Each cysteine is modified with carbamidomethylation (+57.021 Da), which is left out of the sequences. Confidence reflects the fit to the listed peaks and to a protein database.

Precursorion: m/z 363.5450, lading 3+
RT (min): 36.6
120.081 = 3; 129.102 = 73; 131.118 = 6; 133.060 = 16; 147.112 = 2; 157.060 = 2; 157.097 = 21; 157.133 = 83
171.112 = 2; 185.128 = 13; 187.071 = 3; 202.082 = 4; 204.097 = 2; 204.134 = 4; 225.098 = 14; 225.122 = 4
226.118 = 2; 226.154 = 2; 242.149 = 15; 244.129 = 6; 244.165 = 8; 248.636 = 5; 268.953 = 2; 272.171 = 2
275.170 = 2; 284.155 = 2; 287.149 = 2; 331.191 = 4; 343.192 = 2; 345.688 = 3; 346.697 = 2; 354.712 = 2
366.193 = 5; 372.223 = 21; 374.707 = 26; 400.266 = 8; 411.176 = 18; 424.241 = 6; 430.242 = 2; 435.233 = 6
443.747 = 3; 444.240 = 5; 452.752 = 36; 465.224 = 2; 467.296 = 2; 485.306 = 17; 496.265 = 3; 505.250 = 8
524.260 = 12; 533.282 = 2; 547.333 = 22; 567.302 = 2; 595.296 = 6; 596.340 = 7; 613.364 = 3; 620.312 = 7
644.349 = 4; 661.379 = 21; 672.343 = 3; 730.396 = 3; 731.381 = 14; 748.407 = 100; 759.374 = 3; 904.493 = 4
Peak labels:
ion	m/z
immonium F	120.08
y1-H2O	129.10
y1	147.11
internal GV	157.10
a2	157.13
internal IG	171.11
b2	185.13
internal SN	202.08
internal GVS-H2O	226.12
y2-H2O	226.15
b3	242.15
internal GVS	244.13
y2	244.17
y5^2	331.19
y6-NH3^2	366.19
y6^2	374.71
y3	400.27
y7^2	424.24
y8-H2O^2	443.75
y8-NH3^2	444.24
y8^2	452.75
internal SNFR	505.25
y4	547.33
y5-NH3	644.35
y5	661.38
y6-H2O	730.40
y6-NH3	731.38
y6	748.41
y8	904.49
First choice: AIGVSNFRPK 99%
Calculated monoisotopic mass: 1087.6138 Da
Precursor neutral mass: 1087.613 Da

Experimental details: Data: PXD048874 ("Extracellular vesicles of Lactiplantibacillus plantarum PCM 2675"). Recorded for this sample: organism: Lactiplantibacillus plantarum; strain: PCM 2675; material: extracellular vesicles; medium: MRS agar. Digested with trypsin. Instrument: Q Exactive HF.